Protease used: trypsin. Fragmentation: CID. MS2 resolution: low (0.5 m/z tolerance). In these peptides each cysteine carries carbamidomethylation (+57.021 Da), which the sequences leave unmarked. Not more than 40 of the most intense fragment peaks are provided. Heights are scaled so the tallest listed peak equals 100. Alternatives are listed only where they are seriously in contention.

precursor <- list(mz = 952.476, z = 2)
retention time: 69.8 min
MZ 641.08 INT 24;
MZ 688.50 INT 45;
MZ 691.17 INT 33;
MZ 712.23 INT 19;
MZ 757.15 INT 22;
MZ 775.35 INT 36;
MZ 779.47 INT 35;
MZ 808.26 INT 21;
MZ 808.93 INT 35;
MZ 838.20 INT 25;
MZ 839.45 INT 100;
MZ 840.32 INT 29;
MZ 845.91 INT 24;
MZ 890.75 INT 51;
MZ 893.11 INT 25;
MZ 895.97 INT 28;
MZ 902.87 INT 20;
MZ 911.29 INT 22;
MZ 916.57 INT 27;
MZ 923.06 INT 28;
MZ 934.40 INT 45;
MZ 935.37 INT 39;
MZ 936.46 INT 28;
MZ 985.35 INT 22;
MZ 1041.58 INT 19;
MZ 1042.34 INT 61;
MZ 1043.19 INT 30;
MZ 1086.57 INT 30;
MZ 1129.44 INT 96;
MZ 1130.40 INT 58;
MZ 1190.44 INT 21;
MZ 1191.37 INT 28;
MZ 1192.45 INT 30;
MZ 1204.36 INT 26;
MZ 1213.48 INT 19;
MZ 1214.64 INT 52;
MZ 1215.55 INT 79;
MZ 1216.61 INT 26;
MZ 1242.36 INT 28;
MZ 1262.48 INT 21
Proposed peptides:
1) IIYGSGAISGFFSQDDVK [probable, 90%]
Modifications: none
Formula: C87H130N20O28
Monoisotopic mass: 1902.9363 Da
Share of listed intensity explained: 38%
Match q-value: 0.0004
Assigned peaks:
MZ 641.08 INT 24 ?;
MZ 688.50 INT 45 ?;
MZ 691.17 INT 33 y6;
MZ 712.23 INT 19 ?;
MZ 757.15 INT 22 ?;
MZ 775.35 INT 36 b8;
MZ 779.47 INT 35 ?;
MZ 808.26 INT 21 ?;
MZ 808.93 INT 35 ?;
MZ 838.20 INT 25 y7;
MZ 839.45 INT 100 y16^2+;
MZ 840.32 INT 29 ?;
MZ 845.91 INT 24 ?;
MZ 890.75 INT 51 ?;
MZ 893.11 INT 25 ?;
MZ 895.97 INT 28 y17^2+;
MZ 902.87 INT 20 ?;
MZ 911.29 INT 22 ?;
MZ 916.57 INT 27 ?;
MZ 923.06 INT 28 ?;
MZ 934.40 INT 45 ?;
MZ 935.37 INT 39 ?;
MZ 936.46 INT 28 ?;
MZ 985.35 INT 22 y8;
MZ 1041.58 INT 19 ?;
MZ 1042.34 INT 61 y9;
MZ 1043.19 INT 30 y9 13C;
MZ 1086.57 INT 30 ?;
MZ 1129.44 INT 96 y10;
MZ 1130.40 INT 58 y10 13C;
MZ 1190.44 INT 21 ?;
MZ 1191.37 INT 28 ?;
MZ 1192.45 INT 30 ?;
MZ 1204.36 INT 26 ?;
MZ 1213.48 INT 19 b12;
MZ 1214.64 INT 52 ?;
MZ 1215.55 INT 79 ?;
MZ 1216.61 INT 26 ?;
MZ 1242.36 INT 28 y11;
MZ 1262.48 INT 21 ?